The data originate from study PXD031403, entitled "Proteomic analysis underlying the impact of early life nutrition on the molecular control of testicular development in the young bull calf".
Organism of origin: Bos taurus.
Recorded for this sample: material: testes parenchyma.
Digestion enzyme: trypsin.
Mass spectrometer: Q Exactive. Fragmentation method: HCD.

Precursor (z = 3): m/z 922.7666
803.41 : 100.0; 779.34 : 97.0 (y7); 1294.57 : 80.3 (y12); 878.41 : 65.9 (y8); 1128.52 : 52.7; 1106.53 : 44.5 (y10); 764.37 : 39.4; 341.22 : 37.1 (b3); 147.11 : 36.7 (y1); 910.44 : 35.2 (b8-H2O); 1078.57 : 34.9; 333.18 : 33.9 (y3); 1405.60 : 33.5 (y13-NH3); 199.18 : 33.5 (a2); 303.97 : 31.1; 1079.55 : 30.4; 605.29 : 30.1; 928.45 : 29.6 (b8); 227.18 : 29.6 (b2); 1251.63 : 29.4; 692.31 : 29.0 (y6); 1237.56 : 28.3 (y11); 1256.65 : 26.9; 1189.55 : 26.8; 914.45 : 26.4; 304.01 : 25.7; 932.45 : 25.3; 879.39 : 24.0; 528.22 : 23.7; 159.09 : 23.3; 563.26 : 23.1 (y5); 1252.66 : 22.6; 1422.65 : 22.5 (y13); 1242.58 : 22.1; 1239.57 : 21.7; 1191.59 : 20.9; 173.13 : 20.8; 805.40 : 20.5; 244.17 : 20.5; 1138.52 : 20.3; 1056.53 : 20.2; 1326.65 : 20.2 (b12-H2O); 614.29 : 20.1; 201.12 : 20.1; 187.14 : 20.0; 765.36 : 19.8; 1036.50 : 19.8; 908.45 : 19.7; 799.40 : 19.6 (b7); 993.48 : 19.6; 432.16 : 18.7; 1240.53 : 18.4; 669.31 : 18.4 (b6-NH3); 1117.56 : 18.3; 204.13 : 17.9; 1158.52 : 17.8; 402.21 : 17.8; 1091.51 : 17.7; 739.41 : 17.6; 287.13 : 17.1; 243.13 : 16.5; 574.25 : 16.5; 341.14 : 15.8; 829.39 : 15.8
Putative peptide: IINSEEIEDTTVQGMDLVSEETGEK
Estimated confidence: 99%
Precursor mass error: -0.8 ppm | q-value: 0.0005 | Taxon: Bos taurus | Residues whose order the peaks leave open: S4-I7, D9-V12, D16-L17, E21-T22, G23-E24